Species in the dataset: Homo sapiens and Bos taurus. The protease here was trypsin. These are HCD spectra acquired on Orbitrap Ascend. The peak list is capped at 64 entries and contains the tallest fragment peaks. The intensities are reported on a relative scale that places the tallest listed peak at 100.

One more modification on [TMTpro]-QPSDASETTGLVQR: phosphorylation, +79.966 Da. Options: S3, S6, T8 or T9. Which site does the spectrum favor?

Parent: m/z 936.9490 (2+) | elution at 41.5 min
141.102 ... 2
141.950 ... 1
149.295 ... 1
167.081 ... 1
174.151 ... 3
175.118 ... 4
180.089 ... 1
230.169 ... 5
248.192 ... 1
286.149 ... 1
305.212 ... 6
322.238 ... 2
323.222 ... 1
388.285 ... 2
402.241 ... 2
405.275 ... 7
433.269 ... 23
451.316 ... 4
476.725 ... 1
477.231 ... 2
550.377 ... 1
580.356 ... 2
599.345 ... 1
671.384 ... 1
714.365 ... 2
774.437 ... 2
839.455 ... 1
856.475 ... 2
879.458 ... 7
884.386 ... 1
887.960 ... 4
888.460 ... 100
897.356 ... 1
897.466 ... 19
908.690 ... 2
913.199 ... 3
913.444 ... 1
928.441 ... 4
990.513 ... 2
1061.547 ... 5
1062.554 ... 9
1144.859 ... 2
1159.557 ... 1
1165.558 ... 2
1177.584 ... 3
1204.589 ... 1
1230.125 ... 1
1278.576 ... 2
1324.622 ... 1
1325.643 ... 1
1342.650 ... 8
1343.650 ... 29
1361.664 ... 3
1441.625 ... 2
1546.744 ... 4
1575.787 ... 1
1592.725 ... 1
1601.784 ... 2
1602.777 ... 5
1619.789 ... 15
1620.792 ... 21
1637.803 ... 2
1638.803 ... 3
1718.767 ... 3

S3 carries the modification: [TMTpro]-QPS[Phospho]DASETTGLVQR. Placement on S3 fits y9 at 990.513 and y10 at 1061.547; placement on S6 does not. Ion(s) y7 at 774.437, y9 at 990.513 and y10 at 1061.547: match for S3, no match for T8. Take y7 at 774.437, y9 at 990.513 and y10 at 1061.547: this evidence fits S3 and not T9.

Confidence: 0.99
Interpreted peaks: 433.269 [b1], 1342.650 [y13-H3PO4], 405.275 [a1], 305.212 [intact tag], 1061.547 [y10], 887.960 [precursor-H3PO4++], 175.118 [y1], 928.441 [precursor-NH3++], 714.365 [b4-H3PO4], 402.241 [y3], 774.437 [y7], 990.513 [y9], 599.345 [b3-H3PO4], 286.149 [y2-NH3], 1159.557 [y11-NH3]